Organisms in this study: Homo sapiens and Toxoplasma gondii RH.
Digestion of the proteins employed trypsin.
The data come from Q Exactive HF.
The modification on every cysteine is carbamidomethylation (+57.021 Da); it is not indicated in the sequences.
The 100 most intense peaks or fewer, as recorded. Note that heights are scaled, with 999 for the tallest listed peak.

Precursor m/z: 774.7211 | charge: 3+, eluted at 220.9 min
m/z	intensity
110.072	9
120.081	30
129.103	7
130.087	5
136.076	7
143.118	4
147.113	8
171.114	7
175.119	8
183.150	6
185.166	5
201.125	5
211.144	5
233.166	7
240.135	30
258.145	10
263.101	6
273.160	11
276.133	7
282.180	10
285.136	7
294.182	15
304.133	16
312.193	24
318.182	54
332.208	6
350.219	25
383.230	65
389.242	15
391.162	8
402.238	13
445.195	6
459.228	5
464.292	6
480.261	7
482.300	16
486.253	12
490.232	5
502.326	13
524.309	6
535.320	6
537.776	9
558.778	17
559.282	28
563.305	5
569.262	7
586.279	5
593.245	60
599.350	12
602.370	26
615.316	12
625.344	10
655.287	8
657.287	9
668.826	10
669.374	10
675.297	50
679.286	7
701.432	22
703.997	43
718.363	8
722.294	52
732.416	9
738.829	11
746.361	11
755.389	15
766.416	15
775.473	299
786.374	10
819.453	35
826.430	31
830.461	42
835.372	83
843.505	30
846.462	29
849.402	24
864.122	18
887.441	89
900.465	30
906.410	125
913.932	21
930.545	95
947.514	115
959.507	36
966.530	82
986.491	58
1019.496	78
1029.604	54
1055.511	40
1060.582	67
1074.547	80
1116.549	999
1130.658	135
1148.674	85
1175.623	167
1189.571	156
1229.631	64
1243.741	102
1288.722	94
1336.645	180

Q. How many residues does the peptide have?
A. The peptide is 20 residues long.

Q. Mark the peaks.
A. 110.072 immonium H | 120.081 immonium F | 129.103 y1-H2O | 130.087 y1-NH3 | 147.113 y1 | 185.166 a2 | 276.133 int. FGA | 332.208 b3-H2O | 350.219 b3 | 391.162 int. GAFD | 480.261 y8^2 | 537.776 y9^2 | 586.279 y10-H2O^2 | 602.370 y5 | 625.344 b6 | 668.826 y11^2 | 701.432 y6 | 703.997 y18^3 | 718.363 y12^2 | 830.461 y7 | 849.402 y14^2 | 887.441 b8 | 959.507 y8 | 986.491 b9 | 1055.511 y18^2 | 1074.547 y9 | 1189.571 y10 | 1336.645 y11

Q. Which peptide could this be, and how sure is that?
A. LVHFGAFDVFDDEEVREGLK (firm, 99%)